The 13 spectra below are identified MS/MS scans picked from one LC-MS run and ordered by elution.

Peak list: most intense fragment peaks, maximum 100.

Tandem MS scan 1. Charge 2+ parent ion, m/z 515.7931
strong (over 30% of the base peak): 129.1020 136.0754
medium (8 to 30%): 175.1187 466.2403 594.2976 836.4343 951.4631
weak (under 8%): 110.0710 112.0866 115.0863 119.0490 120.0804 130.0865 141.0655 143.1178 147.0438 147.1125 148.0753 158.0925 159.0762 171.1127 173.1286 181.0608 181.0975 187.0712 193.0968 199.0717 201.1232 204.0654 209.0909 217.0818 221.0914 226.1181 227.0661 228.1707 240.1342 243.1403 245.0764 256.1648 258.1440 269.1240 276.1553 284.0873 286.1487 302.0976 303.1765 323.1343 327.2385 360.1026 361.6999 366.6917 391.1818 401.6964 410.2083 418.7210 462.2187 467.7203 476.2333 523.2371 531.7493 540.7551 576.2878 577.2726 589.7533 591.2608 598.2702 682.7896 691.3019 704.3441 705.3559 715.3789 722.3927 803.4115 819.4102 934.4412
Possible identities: {"VKVIEADEK": "strong"}
Peak assignments:
129.10	y1-H2O
130.09	y1-NH3
147.11	y1
228.17	b2
258.14	y2-H2O
276.16	y2
327.24	b3
391.18	y3
462.22	y4
591.26	y5
704.34	y6
803.41	y7

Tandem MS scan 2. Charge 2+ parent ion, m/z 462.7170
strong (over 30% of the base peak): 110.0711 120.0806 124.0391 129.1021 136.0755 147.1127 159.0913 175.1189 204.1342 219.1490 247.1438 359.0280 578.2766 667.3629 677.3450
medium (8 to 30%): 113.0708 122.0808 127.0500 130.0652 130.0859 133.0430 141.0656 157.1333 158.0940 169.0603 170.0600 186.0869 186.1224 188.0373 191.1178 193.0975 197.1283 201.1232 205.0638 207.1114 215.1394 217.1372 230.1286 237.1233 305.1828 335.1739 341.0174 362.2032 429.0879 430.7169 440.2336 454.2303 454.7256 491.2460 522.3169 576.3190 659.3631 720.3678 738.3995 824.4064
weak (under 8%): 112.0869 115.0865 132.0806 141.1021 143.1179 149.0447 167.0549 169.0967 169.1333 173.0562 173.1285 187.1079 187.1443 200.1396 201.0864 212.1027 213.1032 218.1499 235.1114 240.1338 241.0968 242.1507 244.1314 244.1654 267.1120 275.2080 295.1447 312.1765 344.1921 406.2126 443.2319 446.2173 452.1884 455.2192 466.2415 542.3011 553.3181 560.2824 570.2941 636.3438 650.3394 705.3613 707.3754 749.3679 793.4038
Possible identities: {"GM[Oxidation]GSLGAMGK": "strong"}
Peak assignments:
129.10	y1-H2O
130.09	y1-NH3
141.07	b2-CH4SO
147.11	y1
186.12	y2-H2O
187.11	y2-NH3
204.13	y2
205.06	b2
335.17	y3
406.21	y4
430.72	parent-CH4SO^2+
576.32	y6
720.37	y8
Probably co-isolated: VFVSEGTGK, 2+, precursor 462.25. Ions: b2 247.14, y3 305.18, y4 362.20, y5 491.25, y6 578.28, y7 677.35

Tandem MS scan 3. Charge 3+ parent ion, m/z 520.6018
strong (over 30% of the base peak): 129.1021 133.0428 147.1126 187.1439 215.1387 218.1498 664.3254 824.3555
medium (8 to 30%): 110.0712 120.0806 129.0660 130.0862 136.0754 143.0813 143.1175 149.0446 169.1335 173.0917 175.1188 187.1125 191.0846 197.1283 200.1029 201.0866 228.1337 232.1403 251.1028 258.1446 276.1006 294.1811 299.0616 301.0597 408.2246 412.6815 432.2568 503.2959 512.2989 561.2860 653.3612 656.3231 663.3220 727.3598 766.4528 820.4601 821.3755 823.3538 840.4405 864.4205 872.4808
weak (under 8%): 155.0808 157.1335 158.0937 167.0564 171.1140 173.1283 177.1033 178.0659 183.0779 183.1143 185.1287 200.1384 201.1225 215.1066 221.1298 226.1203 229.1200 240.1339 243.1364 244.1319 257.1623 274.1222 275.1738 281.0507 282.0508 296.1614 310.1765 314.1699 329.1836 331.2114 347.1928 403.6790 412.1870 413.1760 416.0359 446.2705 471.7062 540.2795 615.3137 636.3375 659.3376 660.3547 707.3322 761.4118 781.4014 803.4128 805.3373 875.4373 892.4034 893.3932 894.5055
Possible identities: {"EIAQDKNTVDVEAK": "very strong"}
Peak assignments:
129.10	y1-H2O
130.09	y1-NH3
147.11	y1
200.14	y2-H2O
201.12	y2-NH3
215.14	a2
218.15	y2
243.14	b2
296.16	b3-H2O
314.17	b3
329.18	y3-H2O
347.19	y3
561.29	y5
615.31	y11-NH3^2+
659.34	y12^2+
660.35	y6
663.32	b12-NH3^2+
761.41	y7
875.44	y8
Probably co-isolated: TLC[Carbamidomethyl]C[Carbamidomethyl]ATVGR, 2+, precursor 519.25. Ions: y1 175.12, y2 232.14, y3 331.21, y4 432.26, y5 503.30, y7 823.35

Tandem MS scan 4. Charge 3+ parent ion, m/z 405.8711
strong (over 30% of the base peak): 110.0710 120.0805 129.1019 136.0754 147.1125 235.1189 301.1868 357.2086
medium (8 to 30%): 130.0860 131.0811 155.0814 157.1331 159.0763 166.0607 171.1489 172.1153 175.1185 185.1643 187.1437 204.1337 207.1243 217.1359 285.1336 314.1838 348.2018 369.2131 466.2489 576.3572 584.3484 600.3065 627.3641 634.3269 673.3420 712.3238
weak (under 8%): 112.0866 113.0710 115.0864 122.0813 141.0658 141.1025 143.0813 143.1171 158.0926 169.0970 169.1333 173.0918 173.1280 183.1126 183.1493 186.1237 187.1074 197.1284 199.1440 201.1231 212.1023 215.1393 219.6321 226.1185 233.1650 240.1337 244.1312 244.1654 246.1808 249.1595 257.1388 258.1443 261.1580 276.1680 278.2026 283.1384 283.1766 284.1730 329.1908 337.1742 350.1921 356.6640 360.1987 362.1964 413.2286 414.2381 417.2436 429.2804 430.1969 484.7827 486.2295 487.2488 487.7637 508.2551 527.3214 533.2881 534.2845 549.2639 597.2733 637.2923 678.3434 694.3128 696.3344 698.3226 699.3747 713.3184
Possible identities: {"VVGTFPEDSHK": "very strong"}
Peak assignments:
110.07	H immonium
120.08	F immonium
129.10	y1-H2O
130.09	y1-NH3
147.11	y1
171.15	a2
199.14	b2
240.13	VGT-H2O internal
258.14	VGT internal
284.17	y2
356.66	y6^2+
357.21	b4
430.20	y7^2+
486.23	y4
597.27	y5-H2O
694.31	y6-H2O
712.32	y6

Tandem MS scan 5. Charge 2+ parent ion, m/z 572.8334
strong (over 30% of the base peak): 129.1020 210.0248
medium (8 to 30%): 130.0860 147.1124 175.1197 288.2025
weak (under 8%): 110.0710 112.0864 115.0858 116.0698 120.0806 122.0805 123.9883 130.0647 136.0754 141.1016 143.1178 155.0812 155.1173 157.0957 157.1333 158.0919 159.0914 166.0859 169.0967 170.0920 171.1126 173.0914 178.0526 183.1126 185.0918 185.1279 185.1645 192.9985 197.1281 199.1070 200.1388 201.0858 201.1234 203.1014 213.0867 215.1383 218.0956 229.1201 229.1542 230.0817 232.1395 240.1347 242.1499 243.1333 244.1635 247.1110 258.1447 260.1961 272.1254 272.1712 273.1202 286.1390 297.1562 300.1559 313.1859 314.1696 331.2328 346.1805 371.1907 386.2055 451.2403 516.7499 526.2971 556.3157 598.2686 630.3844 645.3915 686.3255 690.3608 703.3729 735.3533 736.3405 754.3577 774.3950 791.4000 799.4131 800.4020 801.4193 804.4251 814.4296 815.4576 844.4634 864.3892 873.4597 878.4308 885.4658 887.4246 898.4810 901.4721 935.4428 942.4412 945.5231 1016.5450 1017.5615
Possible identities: {"KATDVAVEAIK": "strong"}
Peak assignments:
129.10	y1-H2O
130.09	y1-NH3
147.11	y1
183.11	b2-NH3
200.14	b2
258.14	b5^2+
260.20	y2
331.23	y3
630.38	y6
814.43	b8
885.47	b9
945.52	y9

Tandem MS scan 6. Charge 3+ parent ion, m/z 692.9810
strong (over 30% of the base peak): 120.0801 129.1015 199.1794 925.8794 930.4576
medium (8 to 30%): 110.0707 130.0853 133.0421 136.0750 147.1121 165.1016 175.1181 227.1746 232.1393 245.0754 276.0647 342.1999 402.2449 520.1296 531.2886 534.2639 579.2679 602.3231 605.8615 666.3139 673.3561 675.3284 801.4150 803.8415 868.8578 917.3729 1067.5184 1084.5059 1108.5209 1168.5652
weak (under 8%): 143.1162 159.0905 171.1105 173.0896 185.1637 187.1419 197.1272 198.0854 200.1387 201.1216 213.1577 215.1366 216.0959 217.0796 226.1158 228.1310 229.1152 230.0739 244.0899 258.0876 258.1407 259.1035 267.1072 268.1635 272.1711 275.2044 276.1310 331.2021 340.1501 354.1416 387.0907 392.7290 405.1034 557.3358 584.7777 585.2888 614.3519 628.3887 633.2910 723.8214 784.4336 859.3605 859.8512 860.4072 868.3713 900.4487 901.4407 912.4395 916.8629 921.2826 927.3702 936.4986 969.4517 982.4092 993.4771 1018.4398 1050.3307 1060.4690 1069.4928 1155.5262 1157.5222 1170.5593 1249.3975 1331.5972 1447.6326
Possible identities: {"LIDEC[Carbamidomethyl]DYTHEQAAEAVGR": "very strong"}
Peak assignments:
110.07	H immonium
133.04	C(cam) immonium
136.08	Y immonium
143.12	AV-CO internal
171.11	AV internal
175.12	y1
199.18	a2
201.12	ID-CO internal
217.08	DE-CO internal
227.17	b2
228.13	AVG internal
229.12	ID internal
232.14	y2
245.08	DE internal
267.11	HE internal
276.06	C[Carbamidomethyl]D internal
342.20	b3
402.24	y4
405.10	DEC[Carbamidomethyl] internal
520.13	DEC[Carbamidomethyl]D internal
531.29	y5
534.26	y10^2+
584.78	y11^2+
585.29	y6-NH3
602.32	y6
666.31	y12^2+
673.36	y7
723.82	y13^2+
801.42	y8
803.84	y14^2+
859.36	y15-H2O^2+
859.85	y15-NH3^2+
868.37	y15^2+
912.44	y9-H2O
916.86	y16-H2O^2+
917.37	y16-NH3^2+
925.88	y16^2+
930.46	y9
982.41	y17^2+
1067.52	y10
1168.57	y11

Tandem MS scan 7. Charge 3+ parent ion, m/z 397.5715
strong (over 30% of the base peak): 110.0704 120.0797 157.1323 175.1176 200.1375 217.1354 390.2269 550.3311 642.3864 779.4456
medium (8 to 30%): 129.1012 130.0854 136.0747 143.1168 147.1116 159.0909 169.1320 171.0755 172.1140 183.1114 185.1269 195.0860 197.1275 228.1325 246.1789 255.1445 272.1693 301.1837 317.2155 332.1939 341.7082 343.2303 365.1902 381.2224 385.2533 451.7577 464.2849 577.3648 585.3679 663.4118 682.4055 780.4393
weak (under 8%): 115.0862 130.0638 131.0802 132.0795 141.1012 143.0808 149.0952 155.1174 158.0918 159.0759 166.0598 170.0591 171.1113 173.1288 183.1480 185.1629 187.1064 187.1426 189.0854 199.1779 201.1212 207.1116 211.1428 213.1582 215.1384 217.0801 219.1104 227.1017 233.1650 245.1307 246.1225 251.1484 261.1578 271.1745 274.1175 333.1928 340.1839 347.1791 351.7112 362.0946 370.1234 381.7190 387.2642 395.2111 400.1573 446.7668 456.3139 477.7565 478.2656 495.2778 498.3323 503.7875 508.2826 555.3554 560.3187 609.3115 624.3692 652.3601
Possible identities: {"AINIHGSLLPR": "very strong"}
Peak assignments:
110.07	H immonium
157.13	a2
158.09	y1-NH3
173.13	SL-CO internal
175.12	y1
183.11	SL-H2O internal
183.15	LP-CO internal
185.13	b2
195.09	HG internal
200.14	IN-CO internal
201.12	SL internal
211.14	LP internal
228.13	IN internal
251.15	IH internal
255.14	y2-NH3
271.17	a3
272.17	y2
365.19	NIH internal
381.22	y7-H2O^2+
385.25	y3
390.23	y7^2+
395.21	b8-NH3^2+
446.77	y8^2+
451.76	b9-NH3^2+
495.28	y9-NH3^2+
498.33	y4
503.79	y9^2+
585.37	y5
642.39	y6
779.45	y7

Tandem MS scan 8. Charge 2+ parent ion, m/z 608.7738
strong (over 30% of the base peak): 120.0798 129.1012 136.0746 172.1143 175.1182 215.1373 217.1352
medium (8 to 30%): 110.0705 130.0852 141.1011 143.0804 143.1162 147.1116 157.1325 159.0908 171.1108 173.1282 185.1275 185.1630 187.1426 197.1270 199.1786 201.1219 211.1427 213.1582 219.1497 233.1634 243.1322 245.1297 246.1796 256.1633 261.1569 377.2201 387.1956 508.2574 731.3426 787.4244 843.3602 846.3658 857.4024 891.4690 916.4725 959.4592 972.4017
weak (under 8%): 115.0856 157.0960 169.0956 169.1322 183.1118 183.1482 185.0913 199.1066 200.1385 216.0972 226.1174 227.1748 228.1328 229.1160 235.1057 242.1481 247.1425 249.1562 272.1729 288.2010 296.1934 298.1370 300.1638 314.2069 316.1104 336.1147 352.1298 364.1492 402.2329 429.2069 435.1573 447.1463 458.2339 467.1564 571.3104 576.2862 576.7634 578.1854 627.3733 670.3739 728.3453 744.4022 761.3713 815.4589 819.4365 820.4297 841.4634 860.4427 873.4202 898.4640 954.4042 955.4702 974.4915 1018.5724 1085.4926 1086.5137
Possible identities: {"MLEDGYMMVK": "very strong"}
Peak assignments:
129.10	y1-H2O
130.09	y1-NH3
136.07	Y immonium
147.11	y1
217.14	a2
245.13	b2
246.18	y2
336.11	DGY internal
352.13	GYM internal
377.22	y3
467.16	DGYM internal
508.26	y4
728.35	y6
843.36	y7
954.40	y8-H2O
972.40	y8
1085.49	y9
Probably co-isolated: AALIDC[Carbamidomethyl]LAPDR, 2+, precursor 607.81. Ions: b2 143.08, y1 175.12, b3 256.16, y3 387.20, y4 458.23, y6 731.34, y7 846.37, y8 959.46

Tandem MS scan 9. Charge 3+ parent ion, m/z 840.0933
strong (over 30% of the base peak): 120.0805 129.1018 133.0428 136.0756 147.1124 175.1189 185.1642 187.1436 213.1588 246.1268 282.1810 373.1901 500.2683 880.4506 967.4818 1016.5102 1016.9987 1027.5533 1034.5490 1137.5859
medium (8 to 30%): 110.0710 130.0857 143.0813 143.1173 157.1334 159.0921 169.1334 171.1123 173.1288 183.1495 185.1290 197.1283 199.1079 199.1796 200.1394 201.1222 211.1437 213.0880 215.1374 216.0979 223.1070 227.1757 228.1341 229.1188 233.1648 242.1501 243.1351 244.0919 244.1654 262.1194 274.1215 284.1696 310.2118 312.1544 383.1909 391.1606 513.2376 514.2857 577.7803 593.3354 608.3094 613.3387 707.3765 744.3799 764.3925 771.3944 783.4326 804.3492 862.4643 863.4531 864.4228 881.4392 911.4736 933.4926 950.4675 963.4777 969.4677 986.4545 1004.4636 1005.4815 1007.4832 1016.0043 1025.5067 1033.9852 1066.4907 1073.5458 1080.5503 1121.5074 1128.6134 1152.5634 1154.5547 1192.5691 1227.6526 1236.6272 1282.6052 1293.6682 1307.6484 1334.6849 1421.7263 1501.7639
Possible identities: {"TQLHGAVGFNEAGVGISGTESIFAR": "very strong"}
Peak assignments:
110.07	H immonium
120.08	F immonium
175.12	y1
213.09	b2-NH3
228.13	GAV internal
391.16	FNE internal
577.78	b11^2+
593.34	y5
608.31	b6
707.38	b7
764.39	b8
880.45	y8
911.47	b9
950.47	y9-NH3
963.48	b20^2+
967.48	y9
1007.48	b10-H2O
1025.51	b10
1080.55	y10
1137.59	y11
1154.55	b11
1236.63	y12
1282.61	b13
1293.67	y13

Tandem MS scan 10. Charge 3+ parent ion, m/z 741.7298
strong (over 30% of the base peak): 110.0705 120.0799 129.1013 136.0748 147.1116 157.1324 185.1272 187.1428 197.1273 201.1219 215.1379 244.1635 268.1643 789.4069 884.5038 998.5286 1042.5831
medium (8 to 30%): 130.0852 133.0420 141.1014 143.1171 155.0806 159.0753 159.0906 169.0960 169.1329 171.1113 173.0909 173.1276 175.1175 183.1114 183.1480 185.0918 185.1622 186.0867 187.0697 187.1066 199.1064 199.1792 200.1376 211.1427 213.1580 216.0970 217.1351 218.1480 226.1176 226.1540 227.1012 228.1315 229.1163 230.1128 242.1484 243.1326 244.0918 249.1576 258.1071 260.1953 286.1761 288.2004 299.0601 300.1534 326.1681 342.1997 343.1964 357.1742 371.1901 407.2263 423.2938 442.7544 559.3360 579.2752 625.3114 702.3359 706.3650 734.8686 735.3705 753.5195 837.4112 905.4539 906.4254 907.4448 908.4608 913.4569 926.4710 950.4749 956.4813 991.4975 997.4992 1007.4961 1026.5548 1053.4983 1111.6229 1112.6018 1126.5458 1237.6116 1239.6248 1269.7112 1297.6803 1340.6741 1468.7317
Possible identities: {"IATLENLGATLEAHPLGDYPK": "very strong"}
Peak assignments:
110.07	H immonium
129.10	y1-H2O
130.09	y1-NH3
136.07	Y immonium
147.11	y1
157.13	a2
185.13	b2
226.15	y2-H2O
230.11	GAT internal
242.15	LGA internal
244.16	y2
268.16	b3-H2O
286.18	b3
343.20	LGAT internal
357.17	LEN internal
407.23	y3
579.28	y5
625.31	b6-NH3
706.37	y13^2+
734.87	y14^2+
735.37	y14^2+ iso1
789.41	y7
908.46	y8-H2O
926.47	y8
997.50	y9
1126.55	y10
1239.62	y11
1297.68	b13
1340.67	y12
1468.73	y14

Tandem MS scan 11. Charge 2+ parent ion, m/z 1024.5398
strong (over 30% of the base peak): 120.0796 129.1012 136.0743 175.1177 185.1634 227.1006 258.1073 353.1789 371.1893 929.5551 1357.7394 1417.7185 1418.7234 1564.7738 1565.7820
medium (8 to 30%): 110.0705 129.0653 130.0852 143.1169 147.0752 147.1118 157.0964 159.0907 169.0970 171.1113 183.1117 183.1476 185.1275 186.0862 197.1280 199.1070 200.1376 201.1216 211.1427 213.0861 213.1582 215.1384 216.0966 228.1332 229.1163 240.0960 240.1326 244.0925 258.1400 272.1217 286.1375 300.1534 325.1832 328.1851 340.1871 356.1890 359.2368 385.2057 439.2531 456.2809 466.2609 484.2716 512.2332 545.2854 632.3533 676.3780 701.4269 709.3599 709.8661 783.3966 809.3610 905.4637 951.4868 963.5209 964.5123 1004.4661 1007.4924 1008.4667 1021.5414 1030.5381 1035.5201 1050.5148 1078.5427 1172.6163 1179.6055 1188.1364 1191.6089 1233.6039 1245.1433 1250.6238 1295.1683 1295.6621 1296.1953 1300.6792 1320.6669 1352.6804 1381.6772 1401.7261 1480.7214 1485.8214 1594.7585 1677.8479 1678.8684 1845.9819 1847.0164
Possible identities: {"EQIIFPEIDFEKVDAVR": "very strong"}
Peak assignments:
120.08	F immonium
175.12	y1
240.10	b2-H2O
258.11	b2
286.14	VDA internal
353.18	b3-H2O
371.19	b3
385.21	VDAV internal
456.28	a4
466.26	b4-H2O
484.27	b4
709.36	y12^2+
709.87	y12^2+ iso1
951.49	y16-NH3^2+
963.52	y8
1078.54	y9
1320.67	y11
1417.72	y12
1418.72	y12 iso1
1564.77	y13
1565.78	y13 iso1

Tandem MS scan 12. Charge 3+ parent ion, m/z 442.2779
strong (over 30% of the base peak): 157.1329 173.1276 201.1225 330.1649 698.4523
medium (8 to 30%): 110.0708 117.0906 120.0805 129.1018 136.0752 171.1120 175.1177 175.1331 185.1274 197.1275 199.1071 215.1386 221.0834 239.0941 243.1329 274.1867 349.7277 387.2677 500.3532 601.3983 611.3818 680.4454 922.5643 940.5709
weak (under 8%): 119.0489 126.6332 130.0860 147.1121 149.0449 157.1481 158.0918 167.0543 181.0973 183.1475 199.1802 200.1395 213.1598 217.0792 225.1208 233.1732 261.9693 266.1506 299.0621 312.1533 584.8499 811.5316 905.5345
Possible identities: {"AISIELPTILVR": "very strong"}
Peak assignments:
157.13	a2
158.09	y1-NH3
171.11	PT-CO internal
173.13	IS-CO internal
175.12	y1
181.10	PT-H2O internal
185.13	b2
197.13	TI-H2O internal
199.11	PT internal
201.12	IS internal
213.16	LV internal
215.14	TI internal
225.12	IE-H2O internal
243.13	IE internal
274.19	y2
312.15	SIE-H2O internal
330.16	SIE internal
349.73	y6^2+
387.27	y3
500.35	y4
601.40	y5
680.45	y6-H2O
698.45	y6
811.53	y7
922.56	y8-H2O
940.57	y8

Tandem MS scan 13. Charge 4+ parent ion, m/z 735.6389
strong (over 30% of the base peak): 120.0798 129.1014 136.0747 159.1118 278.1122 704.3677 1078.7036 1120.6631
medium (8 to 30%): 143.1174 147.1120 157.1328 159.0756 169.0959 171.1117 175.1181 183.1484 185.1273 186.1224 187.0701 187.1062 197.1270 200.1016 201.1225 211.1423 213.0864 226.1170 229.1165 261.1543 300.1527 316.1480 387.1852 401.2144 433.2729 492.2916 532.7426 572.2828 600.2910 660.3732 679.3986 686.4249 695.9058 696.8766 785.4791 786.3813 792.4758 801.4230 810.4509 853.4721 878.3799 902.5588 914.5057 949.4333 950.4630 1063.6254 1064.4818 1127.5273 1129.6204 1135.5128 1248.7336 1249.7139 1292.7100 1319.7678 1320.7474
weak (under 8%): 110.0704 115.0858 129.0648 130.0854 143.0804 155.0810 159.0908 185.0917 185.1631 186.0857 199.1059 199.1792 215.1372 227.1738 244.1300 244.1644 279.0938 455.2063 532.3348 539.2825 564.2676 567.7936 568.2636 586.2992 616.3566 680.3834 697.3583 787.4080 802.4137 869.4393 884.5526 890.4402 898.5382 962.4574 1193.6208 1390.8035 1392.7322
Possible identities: {"SVGKVDEAYDAVSDIAAQGGTILFVGTKK": "strong"}
Peak assignments:
120.08	F immonium
129.10	y1-H2O
130.09	y1-NH3
136.07	Y immonium
147.11	y1
159.11	a2
169.10	b2-H2O
187.11	b2
226.12	b3-H2O
244.13	b3
300.15	DIA internal
316.15	SDI internal
387.19	SDIA internal
433.27	y4
532.33	y5
532.74	b10^2+
568.26	b11^2+
616.36	y12-NH3^2+
660.37	y13^2+
679.40	y6
695.91	y14^2+
697.36	b7-H2O
786.38	b8
853.47	y17^2+
1063.63	y10
1064.48	b10
1120.66	y11
1135.51	b11
1248.73	y12
1319.77	y13
1390.80	y14

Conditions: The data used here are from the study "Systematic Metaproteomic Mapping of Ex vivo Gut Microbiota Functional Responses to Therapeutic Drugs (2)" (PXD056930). Ex vivo fecal microbiota cultured with drugs; proteins trypsin-digested; label-free nanoLC-MS/MS on C18 tip column, 1 h gradient, Orbitrap Exploris 480, DDA top-15 HCD. The sample: organism: human gut metagenome; material: feces (ex vivo cultured gut microbiota). The proteins had been digested by trypsin. Mass spectrometer Orbitrap Exploris 480, fragmentation HCD.